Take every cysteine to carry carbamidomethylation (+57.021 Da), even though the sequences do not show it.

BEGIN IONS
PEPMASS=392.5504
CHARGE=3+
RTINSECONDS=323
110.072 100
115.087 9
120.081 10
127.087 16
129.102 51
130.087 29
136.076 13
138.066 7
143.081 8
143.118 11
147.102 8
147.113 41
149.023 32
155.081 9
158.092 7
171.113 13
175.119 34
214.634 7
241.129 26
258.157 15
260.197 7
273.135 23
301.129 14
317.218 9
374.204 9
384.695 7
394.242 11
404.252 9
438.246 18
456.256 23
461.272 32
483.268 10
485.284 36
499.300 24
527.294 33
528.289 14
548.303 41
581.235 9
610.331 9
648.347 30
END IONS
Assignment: TRPTATSGSGLK, 99%
PTMs: none | Calculated monoisotopic mass: 1174.6306 Da | Precursor error: -1.0 ppm | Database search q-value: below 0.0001 | Neutral mass: 1174.629 Da
Fragment matches: 147.11 = y1; 260.20 = y2; 317.22 = y3; 404.25 = y4; 461.27 = y5; 548.30 = y6; 258.16 = b2; 456.26 = b4; 527.29 = b5; 129.10 = y1-H2O; 130.09 = y1-NH3; 241.13 = b2-NH3; 438.25 = b4-H2O; 610.33 = b6-H2O; 499.30 = a5

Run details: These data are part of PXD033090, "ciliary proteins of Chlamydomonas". Source species: Chlamydomonas reinhardtii. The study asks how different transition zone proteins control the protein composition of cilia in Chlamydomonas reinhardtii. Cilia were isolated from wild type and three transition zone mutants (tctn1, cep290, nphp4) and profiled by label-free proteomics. Sample conditions: strain: 21gr (CC-1690, mt+); genotype: wild type; material: cilia. Proteins were digested with trypsin. Setup: Q Exactive HF, HCD.